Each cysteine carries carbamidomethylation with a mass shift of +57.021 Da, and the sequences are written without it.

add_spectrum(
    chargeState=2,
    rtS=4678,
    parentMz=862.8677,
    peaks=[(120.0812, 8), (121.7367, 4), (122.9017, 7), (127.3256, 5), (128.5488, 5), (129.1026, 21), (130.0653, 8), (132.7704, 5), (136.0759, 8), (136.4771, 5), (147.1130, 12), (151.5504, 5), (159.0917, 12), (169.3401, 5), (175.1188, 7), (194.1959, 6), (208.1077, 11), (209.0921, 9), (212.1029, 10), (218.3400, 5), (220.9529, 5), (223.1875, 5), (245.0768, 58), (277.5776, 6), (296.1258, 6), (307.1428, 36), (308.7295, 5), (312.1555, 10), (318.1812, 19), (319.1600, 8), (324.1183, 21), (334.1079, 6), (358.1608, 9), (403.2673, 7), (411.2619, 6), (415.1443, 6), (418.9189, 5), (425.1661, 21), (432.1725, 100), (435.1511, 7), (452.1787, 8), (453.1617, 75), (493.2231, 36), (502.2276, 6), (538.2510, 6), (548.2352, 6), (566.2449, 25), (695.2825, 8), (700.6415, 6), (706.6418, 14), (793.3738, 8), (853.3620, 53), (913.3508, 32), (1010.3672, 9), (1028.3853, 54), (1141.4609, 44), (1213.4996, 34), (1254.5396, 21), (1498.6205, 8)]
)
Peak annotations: 147.1130 y1 +K, 307.1428 y2 +C, 493.2231 y3 +W, 695.2825 y5 +SD, 913.3508 y7 +SM, 1028.3853 y8 +D, 1141.4609 y9 +L, 1254.5396 y10 +L, 1498.6205 y12 +DE, 129.1026 y1-H2O, 1010.3672 y8-H2O, 208.1077 b2-H2O, 209.0921 b2-NH3, 324.1183 b3-NH3, 452.1787 b4-H2O, 453.1617 b4-NH3, 566.2449 b5-NH3, 793.3738 b7-H2O, 1213.4996 b11-H2O, 853.3620 p-H2O^2+, 245.0768 internal DE, 334.1079 internal DSM, 358.1608 internal DEL, 159.0917 immonium W
Peptide matches:
#1 QPDELLDSMSDWCK selected as M+1, fairly high
Modified residues: only the fixed ones | Elemental formula: C72H110N18O27S2 | Calculated monoisotopic mass: 1722.7229 Da | Source protein: Oligoribonuclease, mitochondrial (REXO2, Q9Y3B8) | Protein's organism: Homo sapiens | Observed mass: 1723.721 Da (M+1 peak)

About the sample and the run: This sample is of Homo sapiens origin. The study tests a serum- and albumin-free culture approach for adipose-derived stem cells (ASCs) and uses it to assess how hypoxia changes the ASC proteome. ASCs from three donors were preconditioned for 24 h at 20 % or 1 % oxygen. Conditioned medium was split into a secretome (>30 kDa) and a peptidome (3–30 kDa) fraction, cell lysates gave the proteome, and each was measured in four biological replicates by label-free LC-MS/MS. Experimental condition: strain: primary adipose-derived stem cells; medium: StemPro E8 serum- and albumin-free medium; time: 24 h preconditioning; method: nanoUPLC C18 reversed phase, Q Exactive Plus, positive mode, label-free. Cleaved with trypsin. Fragmentation was done with HCD.